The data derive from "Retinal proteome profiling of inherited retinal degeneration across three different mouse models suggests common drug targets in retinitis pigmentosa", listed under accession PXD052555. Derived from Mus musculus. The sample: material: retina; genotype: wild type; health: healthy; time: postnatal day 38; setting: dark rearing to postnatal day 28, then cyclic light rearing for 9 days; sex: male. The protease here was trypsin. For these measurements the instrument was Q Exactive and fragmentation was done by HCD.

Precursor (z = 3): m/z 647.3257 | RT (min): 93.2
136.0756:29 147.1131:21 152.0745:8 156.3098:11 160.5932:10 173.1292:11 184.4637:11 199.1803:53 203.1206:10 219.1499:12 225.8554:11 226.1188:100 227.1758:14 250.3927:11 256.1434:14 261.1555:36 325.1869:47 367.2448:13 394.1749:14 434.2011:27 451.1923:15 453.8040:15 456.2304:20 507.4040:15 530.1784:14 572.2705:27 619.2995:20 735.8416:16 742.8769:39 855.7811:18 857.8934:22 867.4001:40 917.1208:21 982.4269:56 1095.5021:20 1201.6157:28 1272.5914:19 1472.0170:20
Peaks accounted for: 147.1131 is y1, 261.1555 is y2, 867.4001 is y7, 434.2011 is y7++, 982.4269 is y8, 1095.5021 is y9, 227.1758 is b2, 735.8416 is y12-H2O++, 199.1803 is a2, 325.1869 is internal PQV, 456.2304 is internal PQVM, 136.0756 is imm. Y
Likeliest peptide: LLPQVMYLDGYDRDNK
Assignment confidence: high
Modifications: none
Share of listed intensity explained: 43%
Cleavages seen: 6 of 15
From protein: Acidic leucine-rich nuclear phosphoprotein 32 family member A (Anp32a, O35381)
Position in protein: 138-153
Observed mass: 1938.955 Da